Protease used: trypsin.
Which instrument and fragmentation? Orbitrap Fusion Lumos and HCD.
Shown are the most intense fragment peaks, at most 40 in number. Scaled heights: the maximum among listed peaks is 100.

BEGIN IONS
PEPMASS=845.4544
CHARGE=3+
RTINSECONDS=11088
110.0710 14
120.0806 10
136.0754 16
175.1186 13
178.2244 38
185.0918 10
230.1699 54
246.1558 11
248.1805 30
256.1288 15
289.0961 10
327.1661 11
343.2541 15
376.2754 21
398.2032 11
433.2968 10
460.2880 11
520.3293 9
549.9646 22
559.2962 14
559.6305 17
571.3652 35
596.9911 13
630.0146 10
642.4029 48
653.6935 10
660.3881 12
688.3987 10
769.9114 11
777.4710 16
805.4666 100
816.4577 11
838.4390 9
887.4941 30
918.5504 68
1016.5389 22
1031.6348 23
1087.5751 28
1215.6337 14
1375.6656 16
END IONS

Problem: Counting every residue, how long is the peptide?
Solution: It has 20 residues.

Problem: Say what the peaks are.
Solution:
175.1186 y1 +R
246.1558 y2 +A
460.2880 y4 +TI
688.3987 y6 +EV
816.4577 y7 +Q
887.4941 y8 +A
1016.5389 y9 +E
1087.5751 y10 +A
1215.6337 y11 +Q
1375.6656 y12 +C(cam)
343.2541 b1 +(tmt)-L
571.3652 b3 +ID
642.4029 b4 +A
805.4666 b5 +Y
918.5504 b6 +I
1031.6348 b7 +I
777.4710 a5
289.0961 internal-QC(cam)
136.0754 imm(Y)
230.1699 tag ion

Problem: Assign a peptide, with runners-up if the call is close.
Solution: (tmt)-LIDAYIIQC(cam)QAEAQEVTIAR (prob. 99%)

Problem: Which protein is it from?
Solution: BRO1 domain-containing protein BROX (Brox, Q8K2Q7), residues 179 to 198.

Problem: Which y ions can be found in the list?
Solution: y1, y2, y4, y6, y7, y8, y9, y10, y11 and y12.

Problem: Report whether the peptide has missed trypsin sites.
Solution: There are none.